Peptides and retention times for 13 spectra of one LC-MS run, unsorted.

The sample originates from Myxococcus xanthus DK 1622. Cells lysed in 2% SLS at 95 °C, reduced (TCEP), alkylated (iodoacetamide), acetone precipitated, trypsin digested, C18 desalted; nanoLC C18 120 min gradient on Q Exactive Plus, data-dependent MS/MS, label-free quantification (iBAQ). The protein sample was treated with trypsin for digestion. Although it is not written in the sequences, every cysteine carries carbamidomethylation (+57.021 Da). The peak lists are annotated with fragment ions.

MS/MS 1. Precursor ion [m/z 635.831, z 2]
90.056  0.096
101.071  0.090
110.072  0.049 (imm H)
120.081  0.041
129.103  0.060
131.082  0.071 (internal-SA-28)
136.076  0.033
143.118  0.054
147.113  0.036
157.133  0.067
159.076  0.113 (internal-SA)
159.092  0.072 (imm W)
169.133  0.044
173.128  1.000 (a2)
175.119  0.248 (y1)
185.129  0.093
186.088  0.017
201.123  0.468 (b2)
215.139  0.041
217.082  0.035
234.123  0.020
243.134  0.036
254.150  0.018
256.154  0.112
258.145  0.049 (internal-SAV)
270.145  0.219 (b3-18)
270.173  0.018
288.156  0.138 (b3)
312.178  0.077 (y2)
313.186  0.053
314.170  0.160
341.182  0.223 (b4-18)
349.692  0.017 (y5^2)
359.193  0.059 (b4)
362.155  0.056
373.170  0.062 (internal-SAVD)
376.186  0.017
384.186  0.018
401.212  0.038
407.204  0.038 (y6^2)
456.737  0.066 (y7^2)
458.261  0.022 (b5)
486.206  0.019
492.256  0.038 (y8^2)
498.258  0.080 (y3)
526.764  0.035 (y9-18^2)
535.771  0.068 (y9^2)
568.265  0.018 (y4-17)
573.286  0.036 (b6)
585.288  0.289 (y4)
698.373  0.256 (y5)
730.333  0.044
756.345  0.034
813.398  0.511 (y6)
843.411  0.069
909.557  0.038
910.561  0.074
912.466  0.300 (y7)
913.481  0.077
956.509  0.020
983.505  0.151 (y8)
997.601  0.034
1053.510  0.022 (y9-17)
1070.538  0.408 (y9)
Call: SLSAVDISWHR
Assignment confidence: near certain
tR = 34.4 min

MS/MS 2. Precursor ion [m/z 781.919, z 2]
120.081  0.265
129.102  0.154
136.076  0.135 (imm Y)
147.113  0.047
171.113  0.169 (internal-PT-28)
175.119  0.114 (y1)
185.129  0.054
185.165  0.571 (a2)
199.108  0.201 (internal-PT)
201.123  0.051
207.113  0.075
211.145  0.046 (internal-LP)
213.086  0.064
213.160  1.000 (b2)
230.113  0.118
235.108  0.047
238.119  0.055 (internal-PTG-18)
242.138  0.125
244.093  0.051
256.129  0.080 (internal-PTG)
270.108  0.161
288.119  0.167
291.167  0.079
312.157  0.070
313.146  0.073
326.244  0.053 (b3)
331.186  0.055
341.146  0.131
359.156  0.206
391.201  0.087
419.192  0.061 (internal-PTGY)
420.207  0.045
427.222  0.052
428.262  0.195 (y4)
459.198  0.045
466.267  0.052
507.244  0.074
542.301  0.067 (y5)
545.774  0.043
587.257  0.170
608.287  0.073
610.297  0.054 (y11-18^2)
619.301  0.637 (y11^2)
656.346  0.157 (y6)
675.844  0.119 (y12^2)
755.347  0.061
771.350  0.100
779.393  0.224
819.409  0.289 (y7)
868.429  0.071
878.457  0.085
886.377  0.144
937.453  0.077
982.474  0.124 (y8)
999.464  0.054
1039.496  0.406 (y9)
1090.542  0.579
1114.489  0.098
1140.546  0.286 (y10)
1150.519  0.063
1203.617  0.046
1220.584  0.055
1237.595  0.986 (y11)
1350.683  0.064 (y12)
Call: VLLPTGYYNNPGVR
Assignment confidence: near certain
Apparently also in the isolation window: ESAALPDVPTDATFK [z=2] - 147.113 [y1] | 288.119 [b3] | 359.156 [b4] | 466.267 [y4] | 779.393 [y7] | 878.457 [y8] | 1090.542 [y10]
tR = 39.6 min

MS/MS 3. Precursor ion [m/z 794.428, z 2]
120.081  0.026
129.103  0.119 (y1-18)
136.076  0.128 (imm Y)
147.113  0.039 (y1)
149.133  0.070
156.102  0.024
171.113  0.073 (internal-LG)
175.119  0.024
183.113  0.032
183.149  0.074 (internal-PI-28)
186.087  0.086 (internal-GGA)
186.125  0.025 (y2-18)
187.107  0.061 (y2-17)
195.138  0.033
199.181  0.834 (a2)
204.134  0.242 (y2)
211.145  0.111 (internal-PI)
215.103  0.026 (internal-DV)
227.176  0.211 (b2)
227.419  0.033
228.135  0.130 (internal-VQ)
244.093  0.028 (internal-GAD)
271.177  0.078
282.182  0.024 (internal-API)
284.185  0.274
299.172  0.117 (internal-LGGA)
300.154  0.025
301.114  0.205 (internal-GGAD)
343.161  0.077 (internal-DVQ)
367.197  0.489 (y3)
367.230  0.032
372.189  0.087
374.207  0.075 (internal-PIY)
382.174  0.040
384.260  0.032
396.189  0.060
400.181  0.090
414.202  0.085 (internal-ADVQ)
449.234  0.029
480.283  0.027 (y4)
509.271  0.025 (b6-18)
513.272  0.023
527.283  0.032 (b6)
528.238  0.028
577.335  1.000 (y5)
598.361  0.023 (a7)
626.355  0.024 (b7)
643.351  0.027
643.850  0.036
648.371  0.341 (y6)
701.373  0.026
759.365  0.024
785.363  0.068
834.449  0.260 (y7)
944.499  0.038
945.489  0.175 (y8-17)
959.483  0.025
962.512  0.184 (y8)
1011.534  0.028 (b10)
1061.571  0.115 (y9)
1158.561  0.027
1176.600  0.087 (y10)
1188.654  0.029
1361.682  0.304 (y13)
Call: LLGGADVQWAPIYGK
Assignment confidence: near certain
tR = 50.4 min

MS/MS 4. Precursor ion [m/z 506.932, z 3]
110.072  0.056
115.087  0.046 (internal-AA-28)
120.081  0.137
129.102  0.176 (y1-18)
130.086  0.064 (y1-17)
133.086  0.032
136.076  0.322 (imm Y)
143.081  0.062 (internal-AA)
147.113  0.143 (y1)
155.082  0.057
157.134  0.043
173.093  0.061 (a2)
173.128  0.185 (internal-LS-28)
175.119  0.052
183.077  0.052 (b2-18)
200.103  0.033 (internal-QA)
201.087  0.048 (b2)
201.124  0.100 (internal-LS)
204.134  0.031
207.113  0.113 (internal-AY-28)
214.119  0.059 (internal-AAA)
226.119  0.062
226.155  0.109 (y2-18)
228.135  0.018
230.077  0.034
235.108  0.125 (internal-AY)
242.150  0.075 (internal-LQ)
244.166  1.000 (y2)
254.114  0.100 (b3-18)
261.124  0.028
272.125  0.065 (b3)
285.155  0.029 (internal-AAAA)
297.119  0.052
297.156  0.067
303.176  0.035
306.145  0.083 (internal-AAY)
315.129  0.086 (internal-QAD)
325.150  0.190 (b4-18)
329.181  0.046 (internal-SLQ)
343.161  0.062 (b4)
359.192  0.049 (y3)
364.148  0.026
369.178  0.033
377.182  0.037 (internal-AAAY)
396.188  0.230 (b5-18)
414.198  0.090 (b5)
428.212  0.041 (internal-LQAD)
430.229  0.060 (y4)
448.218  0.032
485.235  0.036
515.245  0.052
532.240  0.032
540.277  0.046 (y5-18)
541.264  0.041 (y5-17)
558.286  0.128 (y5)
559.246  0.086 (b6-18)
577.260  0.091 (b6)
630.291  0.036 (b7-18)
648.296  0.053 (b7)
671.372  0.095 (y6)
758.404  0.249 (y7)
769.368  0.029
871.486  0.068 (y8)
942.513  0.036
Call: EAAAAYALSLQADPK
Assignment confidence: near certain
tR = 36.2 min

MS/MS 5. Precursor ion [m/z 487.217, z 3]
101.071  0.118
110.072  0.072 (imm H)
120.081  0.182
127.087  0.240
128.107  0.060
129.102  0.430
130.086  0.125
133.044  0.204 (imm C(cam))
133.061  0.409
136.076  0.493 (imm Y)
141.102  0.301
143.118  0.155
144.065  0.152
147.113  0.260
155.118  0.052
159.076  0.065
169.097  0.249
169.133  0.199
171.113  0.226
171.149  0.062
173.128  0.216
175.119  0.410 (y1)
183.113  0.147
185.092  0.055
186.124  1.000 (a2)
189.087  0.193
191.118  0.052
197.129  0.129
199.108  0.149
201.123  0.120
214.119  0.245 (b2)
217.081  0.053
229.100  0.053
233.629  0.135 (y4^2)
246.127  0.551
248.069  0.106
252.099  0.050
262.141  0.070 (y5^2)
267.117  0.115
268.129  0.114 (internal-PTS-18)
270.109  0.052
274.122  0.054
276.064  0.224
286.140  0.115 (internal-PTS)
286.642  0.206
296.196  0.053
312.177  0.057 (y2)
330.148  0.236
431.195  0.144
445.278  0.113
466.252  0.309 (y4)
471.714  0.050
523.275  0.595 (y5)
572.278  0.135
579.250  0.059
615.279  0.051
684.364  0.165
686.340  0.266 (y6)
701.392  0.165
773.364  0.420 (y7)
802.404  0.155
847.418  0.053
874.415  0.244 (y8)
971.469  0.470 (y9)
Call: NVDCPTSYGPGHR
Assignment confidence: near certain
tR = 10.6 min

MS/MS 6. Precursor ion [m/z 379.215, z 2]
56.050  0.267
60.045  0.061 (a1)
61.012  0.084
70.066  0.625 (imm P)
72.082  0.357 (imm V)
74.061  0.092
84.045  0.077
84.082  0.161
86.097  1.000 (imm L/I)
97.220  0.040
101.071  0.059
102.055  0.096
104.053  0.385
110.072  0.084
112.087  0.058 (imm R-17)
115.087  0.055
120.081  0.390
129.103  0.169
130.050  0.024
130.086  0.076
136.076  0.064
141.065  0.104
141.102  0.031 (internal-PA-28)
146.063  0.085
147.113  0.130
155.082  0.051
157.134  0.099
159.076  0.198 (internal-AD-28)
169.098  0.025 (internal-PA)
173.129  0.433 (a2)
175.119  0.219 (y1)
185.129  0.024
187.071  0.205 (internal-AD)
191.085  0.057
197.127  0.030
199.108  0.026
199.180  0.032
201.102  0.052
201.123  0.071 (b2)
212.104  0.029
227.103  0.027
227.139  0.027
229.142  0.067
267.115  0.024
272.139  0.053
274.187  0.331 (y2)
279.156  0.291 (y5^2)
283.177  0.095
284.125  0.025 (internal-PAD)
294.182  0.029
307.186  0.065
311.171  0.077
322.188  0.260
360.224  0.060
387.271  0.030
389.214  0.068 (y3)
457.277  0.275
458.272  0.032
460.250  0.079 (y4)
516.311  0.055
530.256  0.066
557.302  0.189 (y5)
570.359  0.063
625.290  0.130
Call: SLPADVR
Assignment confidence: very likely
tR = 14.0 min

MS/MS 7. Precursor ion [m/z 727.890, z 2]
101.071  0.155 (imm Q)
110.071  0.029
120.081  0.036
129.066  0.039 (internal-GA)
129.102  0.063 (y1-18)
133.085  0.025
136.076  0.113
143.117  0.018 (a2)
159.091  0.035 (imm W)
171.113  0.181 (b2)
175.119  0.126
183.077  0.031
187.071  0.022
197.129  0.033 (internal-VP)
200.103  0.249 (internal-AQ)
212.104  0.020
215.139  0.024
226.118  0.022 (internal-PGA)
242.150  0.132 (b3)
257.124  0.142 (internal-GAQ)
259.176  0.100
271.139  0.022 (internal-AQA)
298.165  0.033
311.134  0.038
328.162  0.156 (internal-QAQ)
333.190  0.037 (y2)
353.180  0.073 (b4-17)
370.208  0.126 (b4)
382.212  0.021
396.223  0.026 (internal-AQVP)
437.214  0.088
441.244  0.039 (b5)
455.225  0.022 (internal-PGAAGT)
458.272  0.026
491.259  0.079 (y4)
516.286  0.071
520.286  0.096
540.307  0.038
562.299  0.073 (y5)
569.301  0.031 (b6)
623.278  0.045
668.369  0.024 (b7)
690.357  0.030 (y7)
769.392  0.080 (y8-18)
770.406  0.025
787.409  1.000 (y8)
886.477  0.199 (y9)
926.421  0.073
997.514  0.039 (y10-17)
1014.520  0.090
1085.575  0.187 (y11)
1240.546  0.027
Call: LGAQAQVPGAAGTWK
Assignment confidence: near certain
tR = 29.2 min

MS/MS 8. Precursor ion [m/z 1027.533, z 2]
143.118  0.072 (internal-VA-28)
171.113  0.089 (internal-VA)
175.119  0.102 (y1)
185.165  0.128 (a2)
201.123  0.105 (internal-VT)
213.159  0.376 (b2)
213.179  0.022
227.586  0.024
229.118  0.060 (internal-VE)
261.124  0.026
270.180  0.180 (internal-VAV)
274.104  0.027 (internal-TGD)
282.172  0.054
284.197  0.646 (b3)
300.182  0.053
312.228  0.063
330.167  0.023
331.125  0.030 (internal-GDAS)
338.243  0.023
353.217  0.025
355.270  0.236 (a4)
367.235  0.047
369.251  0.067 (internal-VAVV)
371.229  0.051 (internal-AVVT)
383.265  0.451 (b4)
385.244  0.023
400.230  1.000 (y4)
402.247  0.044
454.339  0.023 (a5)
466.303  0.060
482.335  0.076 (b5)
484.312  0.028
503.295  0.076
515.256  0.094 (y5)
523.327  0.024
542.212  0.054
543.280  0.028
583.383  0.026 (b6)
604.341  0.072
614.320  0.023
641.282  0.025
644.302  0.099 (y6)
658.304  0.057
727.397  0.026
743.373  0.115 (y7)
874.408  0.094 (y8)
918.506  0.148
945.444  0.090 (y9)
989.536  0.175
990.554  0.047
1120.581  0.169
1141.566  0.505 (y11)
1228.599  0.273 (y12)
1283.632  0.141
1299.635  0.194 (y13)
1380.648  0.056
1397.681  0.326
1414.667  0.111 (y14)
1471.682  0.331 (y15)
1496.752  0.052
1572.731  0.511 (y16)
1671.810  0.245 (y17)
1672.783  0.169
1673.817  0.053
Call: LVAVVTGDASPVAMVEDPAGR
Assignment confidence: near certain
tR = 49.6 min

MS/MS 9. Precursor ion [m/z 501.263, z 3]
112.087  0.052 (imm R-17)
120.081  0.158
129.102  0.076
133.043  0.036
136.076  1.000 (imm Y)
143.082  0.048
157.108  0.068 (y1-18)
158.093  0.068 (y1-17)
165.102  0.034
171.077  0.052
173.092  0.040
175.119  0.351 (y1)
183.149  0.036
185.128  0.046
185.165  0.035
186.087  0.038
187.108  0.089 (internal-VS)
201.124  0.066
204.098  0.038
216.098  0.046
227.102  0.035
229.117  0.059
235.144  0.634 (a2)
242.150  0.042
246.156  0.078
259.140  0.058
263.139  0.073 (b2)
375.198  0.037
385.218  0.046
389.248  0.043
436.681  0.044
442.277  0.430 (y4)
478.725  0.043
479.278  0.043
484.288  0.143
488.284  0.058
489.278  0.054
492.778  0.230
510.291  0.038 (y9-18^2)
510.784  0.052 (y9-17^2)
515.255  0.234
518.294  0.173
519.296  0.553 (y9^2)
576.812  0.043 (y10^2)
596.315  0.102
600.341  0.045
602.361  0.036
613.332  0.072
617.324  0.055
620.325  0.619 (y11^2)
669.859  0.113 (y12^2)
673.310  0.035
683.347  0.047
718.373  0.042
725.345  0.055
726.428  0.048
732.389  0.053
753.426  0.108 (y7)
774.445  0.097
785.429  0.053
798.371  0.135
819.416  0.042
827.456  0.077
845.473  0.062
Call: YVSDQRPVDGPLR
Assignment confidence: near certain
tR = 17.2 min

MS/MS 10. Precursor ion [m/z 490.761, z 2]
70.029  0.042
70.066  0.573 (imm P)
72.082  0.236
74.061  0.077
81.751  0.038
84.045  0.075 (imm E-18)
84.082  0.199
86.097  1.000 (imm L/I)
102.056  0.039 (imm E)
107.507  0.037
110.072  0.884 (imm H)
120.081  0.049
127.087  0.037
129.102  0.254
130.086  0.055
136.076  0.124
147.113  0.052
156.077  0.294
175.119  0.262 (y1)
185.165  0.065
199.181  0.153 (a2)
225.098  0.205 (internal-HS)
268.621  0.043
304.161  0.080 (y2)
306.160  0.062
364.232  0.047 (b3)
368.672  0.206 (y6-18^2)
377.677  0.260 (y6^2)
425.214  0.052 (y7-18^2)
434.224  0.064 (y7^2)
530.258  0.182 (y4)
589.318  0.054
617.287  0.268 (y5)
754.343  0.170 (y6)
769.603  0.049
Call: LLHSPEER
Assignment confidence: near certain
tR = 7.8 min

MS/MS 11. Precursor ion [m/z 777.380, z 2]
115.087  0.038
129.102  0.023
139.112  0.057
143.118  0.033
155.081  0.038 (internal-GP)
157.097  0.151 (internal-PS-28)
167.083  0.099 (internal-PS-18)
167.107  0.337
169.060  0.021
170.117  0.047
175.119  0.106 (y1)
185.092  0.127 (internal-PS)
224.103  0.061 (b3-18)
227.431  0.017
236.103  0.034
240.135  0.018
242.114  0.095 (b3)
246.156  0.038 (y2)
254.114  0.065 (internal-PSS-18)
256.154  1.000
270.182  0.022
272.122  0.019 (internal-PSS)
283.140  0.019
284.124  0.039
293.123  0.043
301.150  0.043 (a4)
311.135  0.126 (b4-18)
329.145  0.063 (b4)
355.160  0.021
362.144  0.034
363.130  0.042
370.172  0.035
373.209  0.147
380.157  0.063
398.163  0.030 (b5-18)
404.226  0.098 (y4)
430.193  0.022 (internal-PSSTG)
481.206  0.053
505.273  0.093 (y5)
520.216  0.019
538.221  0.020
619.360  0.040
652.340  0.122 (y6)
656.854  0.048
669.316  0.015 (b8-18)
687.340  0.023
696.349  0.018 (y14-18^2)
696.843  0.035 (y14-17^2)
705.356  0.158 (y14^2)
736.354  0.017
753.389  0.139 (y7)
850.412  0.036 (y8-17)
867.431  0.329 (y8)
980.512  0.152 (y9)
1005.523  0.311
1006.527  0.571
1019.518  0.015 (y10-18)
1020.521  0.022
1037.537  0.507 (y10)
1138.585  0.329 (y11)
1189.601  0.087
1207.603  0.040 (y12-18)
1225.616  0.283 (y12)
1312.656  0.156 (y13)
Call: SGPSSTGLNTFTGTAR
Assignment confidence: near certain
tR = 26.8 min

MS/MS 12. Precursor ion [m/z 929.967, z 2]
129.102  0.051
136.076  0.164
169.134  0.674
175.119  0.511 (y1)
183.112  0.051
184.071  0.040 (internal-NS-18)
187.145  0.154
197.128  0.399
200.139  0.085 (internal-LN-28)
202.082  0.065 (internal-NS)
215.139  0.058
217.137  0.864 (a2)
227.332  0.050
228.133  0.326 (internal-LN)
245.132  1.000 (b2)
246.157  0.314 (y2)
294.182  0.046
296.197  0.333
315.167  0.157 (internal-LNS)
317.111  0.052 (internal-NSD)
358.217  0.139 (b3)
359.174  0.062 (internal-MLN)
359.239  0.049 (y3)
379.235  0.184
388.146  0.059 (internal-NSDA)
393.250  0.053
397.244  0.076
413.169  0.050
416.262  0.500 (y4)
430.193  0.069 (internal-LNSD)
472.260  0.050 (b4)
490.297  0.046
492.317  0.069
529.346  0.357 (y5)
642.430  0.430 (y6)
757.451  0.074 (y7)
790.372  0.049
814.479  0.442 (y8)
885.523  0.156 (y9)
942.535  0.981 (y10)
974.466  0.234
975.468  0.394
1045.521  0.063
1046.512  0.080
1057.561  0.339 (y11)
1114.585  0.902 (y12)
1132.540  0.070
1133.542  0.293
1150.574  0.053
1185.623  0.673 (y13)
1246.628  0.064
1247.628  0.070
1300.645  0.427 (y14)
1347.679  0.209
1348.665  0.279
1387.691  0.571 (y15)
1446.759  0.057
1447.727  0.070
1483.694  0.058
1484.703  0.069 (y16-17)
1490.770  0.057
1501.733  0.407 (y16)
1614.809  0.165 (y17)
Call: LMLNSDAGDGAGDILGLAR
Assignment confidence: near certain
tR = 53.7 min

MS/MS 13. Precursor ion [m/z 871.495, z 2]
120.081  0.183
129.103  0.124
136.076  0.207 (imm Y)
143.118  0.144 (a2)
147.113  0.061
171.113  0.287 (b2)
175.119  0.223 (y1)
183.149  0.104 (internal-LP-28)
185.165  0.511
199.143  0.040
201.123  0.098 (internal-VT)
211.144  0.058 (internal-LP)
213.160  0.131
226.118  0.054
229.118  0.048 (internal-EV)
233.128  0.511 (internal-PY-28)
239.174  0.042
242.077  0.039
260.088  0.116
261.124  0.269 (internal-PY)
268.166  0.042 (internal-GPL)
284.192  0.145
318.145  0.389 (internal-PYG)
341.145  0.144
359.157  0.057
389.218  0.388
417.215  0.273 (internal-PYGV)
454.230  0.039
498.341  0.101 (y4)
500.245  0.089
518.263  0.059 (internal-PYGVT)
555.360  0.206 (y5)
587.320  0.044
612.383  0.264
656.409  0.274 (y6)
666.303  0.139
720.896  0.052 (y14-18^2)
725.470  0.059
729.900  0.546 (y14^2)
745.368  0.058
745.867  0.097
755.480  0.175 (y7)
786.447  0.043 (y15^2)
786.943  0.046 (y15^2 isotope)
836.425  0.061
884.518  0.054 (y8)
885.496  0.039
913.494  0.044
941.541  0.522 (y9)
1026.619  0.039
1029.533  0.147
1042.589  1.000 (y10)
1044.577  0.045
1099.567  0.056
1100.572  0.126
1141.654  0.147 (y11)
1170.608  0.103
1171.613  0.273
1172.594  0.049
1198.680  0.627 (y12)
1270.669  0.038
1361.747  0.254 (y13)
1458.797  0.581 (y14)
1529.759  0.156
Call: GLLPYGVTGEVTGPLLR
Assignment confidence: near certain
tR = 59.9 min